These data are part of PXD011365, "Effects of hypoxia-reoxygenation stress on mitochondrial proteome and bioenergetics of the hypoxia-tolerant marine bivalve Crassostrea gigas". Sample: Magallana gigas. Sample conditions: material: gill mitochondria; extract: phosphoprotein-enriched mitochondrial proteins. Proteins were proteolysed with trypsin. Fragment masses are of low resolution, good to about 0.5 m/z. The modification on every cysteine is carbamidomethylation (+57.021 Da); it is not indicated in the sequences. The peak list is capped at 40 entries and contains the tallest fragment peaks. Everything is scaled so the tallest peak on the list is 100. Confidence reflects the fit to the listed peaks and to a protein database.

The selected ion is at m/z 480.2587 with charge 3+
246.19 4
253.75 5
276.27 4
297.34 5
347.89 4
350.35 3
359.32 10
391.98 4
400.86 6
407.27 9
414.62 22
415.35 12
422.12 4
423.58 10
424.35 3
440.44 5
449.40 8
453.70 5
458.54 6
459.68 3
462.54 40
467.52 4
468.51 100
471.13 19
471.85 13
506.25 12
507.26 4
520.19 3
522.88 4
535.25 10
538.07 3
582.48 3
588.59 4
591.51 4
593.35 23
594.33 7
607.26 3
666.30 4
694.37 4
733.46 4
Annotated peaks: 246.19 y2, 359.32 y3, 506.25 y4, 593.35 y5, 694.37 y6, 347.89 y6++, 591.51 y10++, 468.51 b4, 423.58 b7++, 467.52 b8++, 507.26 y4 isotope, 594.33 y5 isotope
Leading candidate: EKPINYTSFLAR 0.99
Elemental formula: C66H103N17O19
Calculated monoisotopic mass: 1437.7616 Da
Matched intensity: 46%
Neutral mass: 1437.754 Da
Order not shown by the fragments: E1-K2, P3-I4, N5-Y6, A11-R12